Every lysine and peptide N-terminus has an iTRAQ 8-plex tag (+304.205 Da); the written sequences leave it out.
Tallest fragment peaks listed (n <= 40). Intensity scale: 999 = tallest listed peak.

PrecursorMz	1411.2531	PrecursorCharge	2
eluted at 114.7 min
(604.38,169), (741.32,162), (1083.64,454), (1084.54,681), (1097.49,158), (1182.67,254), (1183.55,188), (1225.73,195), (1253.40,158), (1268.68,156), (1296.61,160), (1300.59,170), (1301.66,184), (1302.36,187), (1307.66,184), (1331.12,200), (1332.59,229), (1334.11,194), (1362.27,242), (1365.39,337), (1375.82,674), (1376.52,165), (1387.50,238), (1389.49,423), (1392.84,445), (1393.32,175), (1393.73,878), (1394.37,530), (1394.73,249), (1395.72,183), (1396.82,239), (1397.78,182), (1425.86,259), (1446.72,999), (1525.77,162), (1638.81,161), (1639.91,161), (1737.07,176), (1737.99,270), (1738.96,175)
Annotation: 1225.73 = y8+, 1396.82 = y10+, 1525.77 = y11+, 1638.81 = y12+, 1737.99 = y13+, 604.38 = b3+, 741.32 = b4+, 1083.64 = b7+, 1182.67 = b8+, 1183.55 = b8+ iso1, 1397.78 = y10+ iso1, 1639.91 = y12+ iso1, 1738.96 = y13+ iso1
What it could be: {"LGEHNIDVLEGNEQ(deam)FINAAK as its M+1 isotope": 0.55, "LGEHN(deam)IDVLEGNEQ(deam)FINAAK": 0.15, "LGEHN(deam)IDVLEGNEQFIN(deam)AAK": 0.10}
Measured neutral mass: 2820.492 Da (M+1 peak)

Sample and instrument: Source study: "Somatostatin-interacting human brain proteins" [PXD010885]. The analysed material came from Homo sapiens. Recorded for this sample: material: brain frontal lobe extract; clinical group: non-dementia postmortem; extract: streptavidin affinity capture eluate with biotinylated somatostatin peptide baits; mixed baits: SST28, SST14, SST14Δ7–10 control. Enzyme: trypsin. Acquisition: CID on Orbitrap Fusion ETD. Expect fragment mass errors of up to 0.5 m/z.